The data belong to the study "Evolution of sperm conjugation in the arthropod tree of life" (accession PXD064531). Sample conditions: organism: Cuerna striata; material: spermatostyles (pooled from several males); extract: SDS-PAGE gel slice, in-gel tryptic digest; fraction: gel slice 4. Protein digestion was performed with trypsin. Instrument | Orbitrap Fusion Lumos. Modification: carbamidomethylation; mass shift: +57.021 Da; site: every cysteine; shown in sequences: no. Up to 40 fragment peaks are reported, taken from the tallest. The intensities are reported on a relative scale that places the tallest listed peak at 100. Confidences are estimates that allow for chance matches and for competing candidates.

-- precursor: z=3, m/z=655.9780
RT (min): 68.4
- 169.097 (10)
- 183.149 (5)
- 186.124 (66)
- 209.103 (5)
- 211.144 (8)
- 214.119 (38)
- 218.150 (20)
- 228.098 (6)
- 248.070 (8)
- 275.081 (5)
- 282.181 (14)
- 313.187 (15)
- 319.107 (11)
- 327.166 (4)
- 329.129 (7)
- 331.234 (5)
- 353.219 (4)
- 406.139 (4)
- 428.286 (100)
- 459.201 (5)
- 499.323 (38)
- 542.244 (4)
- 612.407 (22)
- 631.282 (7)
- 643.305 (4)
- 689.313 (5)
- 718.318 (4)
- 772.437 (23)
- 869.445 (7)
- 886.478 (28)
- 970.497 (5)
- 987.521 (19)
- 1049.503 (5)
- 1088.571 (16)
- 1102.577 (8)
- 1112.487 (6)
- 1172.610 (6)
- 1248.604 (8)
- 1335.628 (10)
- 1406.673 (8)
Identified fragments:
169.097  int. AP
183.149  int. PL-CO
186.124  a2
211.144  int. PL
214.119  b2
218.150  y2
248.070  int. SC
275.081  int. NC
282.181  int. LAP
313.187  b3
319.107  int. SCA
331.234  y3
353.219  int. APLA
406.139  int. SCAS
428.286  y4
459.201  int. NCLA
499.323  y5
542.244  b5-H2O
612.407  y6
631.282  b6
718.318  b7
772.437  y7
869.445  y8-NH3
886.478  y8
970.497  y9-NH3
987.521  y9
1088.571  y10
1248.604  y11
1335.628  y12
1406.673  y13
Proposed peptides:
  NVVSCASCTTNCLAPLAK (prob. 0.99)
Modifications: only the fixed ones
Elemental formula: C79H136N24O28S3
Calculated mass: 1964.9118 Da
Mass error: +0.2 ppm
Matched intensity: 90%
Backbone bonds with an ion: 14 of 17
Neutral mass: 1964.912 Da
Residues whose order the peaks leave open: N1-V2, S4-C5, A17-K18